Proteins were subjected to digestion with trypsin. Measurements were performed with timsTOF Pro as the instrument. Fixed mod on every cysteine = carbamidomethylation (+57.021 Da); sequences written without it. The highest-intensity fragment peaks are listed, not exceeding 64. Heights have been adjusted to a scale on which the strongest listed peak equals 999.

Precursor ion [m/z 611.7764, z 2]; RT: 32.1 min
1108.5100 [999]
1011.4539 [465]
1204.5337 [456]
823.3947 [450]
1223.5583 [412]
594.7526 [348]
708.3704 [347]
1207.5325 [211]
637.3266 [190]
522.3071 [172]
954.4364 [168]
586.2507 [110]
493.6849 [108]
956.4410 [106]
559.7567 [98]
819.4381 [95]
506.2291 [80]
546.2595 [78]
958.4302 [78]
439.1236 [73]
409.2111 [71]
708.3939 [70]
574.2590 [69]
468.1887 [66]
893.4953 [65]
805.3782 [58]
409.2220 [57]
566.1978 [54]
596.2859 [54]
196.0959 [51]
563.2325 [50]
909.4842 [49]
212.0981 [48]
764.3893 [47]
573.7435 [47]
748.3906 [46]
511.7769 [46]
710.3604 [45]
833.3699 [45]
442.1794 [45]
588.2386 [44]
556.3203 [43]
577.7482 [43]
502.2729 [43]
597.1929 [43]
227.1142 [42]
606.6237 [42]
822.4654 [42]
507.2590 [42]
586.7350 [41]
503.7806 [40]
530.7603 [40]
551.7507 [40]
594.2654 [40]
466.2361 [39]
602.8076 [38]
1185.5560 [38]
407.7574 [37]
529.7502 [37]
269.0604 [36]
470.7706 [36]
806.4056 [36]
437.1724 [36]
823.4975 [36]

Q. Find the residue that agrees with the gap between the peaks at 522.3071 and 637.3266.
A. Spacing 115.0195 -> aspartate (D), residue mass 115.0269.

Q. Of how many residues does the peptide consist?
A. It has 11 residues.

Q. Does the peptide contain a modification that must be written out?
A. No modification to report.

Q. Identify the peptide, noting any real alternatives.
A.
1. NPGMDADLFSR: 0.99

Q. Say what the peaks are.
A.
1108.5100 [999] y10
1011.4539 [465] y9
1204.5337 [456] n/a
823.3947 [450] y7
1223.5583 [412] n/a
594.7526 [348] n/a
708.3704 [347] y6
1207.5325 [211] n/a
637.3266 [190] y5
522.3071 [172] y4
954.4364 [168] y8
586.2507 [110] n/a
493.6849 [108] n/a
956.4410 [106] n/a
559.7567 [98] n/a
819.4381 [95] n/a
506.2291 [80] y9++
546.2595 [78] n/a
958.4302 [78] n/a
439.1236 [73] n/a
409.2111 [71] n/a
708.3939 [70] n/a
574.2590 [69] n/a
468.1887 [66] n/a
893.4953 [65] n/a
805.3782 [58] y7-H2O
409.2220 [57] y3
566.1978 [54] n/a
596.2859 [54] n/a
196.0959 [51] n/a
563.2325 [50] n/a
909.4842 [49] n/a
212.0981 [48] n/a
764.3893 [47] n/a
573.7435 [47] n/a
748.3906 [46] n/a
511.7769 [46] n/a
710.3604 [45] n/a
833.3699 [45] n/a
442.1794 [45] n/a
588.2386 [44] n/a
556.3203 [43] n/a
577.7482 [43] n/a
502.2729 [43] n/a
597.1929 [43] n/a
227.1142 [42] n/a
606.6237 [42] n/a
822.4654 [42] n/a
507.2590 [42] n/a
586.7350 [41] n/a
503.7806 [40] n/a
530.7603 [40] n/a
551.7507 [40] n/a
594.2654 [40] n/a
466.2361 [39] n/a
602.8076 [38] n/a
1185.5560 [38] n/a
407.7574 [37] n/a
529.7502 [37] n/a
269.0604 [36] n/a
470.7706 [36] n/a
806.4056 [36] n/a
437.1724 [36] n/a
823.4975 [36] n/a

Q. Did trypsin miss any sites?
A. Zero.